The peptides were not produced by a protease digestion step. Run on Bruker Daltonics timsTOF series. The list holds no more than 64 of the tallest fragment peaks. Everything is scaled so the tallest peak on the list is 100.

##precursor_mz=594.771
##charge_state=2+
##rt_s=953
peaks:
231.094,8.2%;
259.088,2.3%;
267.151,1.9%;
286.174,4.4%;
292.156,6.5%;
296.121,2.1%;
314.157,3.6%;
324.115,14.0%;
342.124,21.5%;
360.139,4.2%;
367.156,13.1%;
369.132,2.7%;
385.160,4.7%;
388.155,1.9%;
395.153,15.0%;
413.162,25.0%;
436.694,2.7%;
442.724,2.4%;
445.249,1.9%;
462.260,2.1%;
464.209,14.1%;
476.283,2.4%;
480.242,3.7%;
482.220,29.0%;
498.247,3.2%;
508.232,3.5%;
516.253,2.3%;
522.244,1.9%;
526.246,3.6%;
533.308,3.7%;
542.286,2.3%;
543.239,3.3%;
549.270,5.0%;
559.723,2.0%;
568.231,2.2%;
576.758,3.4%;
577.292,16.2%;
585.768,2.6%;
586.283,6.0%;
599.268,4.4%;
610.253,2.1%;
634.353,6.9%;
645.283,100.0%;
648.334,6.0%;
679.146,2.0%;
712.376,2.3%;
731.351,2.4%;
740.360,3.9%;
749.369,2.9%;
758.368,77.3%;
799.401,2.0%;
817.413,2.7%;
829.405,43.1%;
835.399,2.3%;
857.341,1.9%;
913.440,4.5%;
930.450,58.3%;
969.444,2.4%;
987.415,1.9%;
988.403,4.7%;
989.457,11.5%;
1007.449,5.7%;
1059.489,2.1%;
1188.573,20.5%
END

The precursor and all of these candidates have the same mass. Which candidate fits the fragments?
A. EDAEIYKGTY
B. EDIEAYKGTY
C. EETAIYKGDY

Best fit: C

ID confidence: 0.99
Peak annotations:
mz,ion
645.283,y5
758.368,y6
930.450,y8
829.405,y7
482.220,y4
413.162,b4-H2O
342.124,b3-H2O
464.209,y4-H2O
989.457,b9-H2O
231.094,a2
1007.449,b9
913.440,y8-NH3
286.174,int TAI
360.139,b3
740.360,y6-H2O
526.246,b5-H2O
817.413,b7-H2O
585.768,p-H2O 2+
476.283,int AIYK
835.399,b7
259.088,b2
1059.489,y9
462.260,int IYKG